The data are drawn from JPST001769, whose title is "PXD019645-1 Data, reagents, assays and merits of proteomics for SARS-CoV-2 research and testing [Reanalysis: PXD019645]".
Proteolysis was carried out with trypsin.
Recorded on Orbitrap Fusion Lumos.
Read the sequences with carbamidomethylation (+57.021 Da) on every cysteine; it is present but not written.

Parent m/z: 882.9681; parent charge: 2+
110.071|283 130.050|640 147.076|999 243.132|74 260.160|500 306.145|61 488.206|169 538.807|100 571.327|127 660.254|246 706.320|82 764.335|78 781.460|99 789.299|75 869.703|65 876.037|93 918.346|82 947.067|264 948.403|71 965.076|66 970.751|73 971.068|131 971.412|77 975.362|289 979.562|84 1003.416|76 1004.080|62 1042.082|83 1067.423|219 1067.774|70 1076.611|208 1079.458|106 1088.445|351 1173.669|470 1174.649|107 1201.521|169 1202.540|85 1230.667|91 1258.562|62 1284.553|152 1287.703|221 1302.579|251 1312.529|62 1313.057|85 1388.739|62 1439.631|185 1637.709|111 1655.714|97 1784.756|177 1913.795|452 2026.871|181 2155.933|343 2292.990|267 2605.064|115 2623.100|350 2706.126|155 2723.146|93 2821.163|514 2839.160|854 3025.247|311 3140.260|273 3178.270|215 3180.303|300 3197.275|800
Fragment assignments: {"y5": 571.327, "y7": 781.460, "y9": 979.562, "y10": 1076.611, "y10^2": 538.807, "y11": 1173.669, "y12": 1230.667, "y13": 1287.703, "y14": 1388.739, "b3": 306.145}
Candidate: YAAATGGPPPTPLPGLER
Certainty: very likely, 90%
Elemental formula: C80H125N21O24; Theoretical neutral mass: 1763.9206 Da; Precursor mass error: +0.6 ppm; Bonds covered: 9 of 17